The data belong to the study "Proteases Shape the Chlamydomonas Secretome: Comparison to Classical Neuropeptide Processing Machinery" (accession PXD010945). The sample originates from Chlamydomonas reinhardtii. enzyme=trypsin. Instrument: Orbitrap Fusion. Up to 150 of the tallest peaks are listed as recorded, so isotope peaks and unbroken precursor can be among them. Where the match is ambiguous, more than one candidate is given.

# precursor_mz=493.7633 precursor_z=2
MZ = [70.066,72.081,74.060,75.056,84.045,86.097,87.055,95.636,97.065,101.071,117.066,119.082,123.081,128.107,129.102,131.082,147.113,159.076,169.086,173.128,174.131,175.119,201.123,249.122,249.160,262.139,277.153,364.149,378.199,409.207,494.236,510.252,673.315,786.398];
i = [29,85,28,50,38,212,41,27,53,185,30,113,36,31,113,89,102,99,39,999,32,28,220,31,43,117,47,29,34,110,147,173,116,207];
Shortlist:
#1 TVLYTFDK (prob. 99%)
Calculated mass: 985.5120 Da
Mass error: -0.0 ppm
Share of listed intensity explained: 72%
Cleavages seen: 6 of 7
Protein: Phytocyanin domain-containing protein (CHLRE_02g111900v5, A8I358)
Location: 98-105
Neutral mass: 985.512 Da
Order not shown by the fragments: T1-V2
Fragment assignments:
72.081: imm V
74.060: a1
86.097: imm L/I
129.102: y1-18
147.113: y1
173.128: a2
174.131: a2 13C
201.123: b2
249.122: int(TF)
249.160: int(LY-28)
262.139: y2
277.153: int(LY)
364.149: int(TFD)
378.199: int(LYT)
409.207: y3
510.252: y4
673.315: y5
786.398: y6